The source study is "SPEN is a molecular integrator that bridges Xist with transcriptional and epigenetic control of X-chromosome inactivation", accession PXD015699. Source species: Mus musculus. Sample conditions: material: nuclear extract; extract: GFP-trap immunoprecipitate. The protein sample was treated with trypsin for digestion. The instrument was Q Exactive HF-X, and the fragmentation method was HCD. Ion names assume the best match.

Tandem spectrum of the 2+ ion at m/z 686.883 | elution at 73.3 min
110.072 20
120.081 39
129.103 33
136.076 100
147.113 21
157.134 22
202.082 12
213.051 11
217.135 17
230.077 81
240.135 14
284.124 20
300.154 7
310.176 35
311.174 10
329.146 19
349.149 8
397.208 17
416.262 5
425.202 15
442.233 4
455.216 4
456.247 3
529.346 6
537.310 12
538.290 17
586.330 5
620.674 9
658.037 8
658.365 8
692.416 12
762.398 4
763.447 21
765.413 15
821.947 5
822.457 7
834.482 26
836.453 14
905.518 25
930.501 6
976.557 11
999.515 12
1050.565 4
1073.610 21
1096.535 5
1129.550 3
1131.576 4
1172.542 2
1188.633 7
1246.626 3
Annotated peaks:
ion	m/z
y3 +LQR	416.262
y4 +L	529.346
y5 +Y	692.416
y6 +A	763.447
y7 +A	834.482
y8 +A	905.518
y9 +A	976.557
y10 +P	1073.610
y10²⁺	537.310
y11 +D	1188.633
b3 +ALD	300.154
b4 +P	397.208
a2	157.134
int(PAA)	240.135
int(DPA)	284.124
imm(Y)	136.076
Likeliest peptide: ALDPAAAAYLLQR, 99%
Mods: none | Molecular formula: C62H101N17O18 | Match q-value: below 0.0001 | Protein's organism: Mus musculus
Likely interfering peptide: DNVILSDIRKPPAHVFHSGPFVYANILDYK [z=5] - y1 147.113, b2 230.077, y2 310.176, b3 329.146, y3 425.202, y4 538.290, y6 765.413, y7 836.453, y8 999.515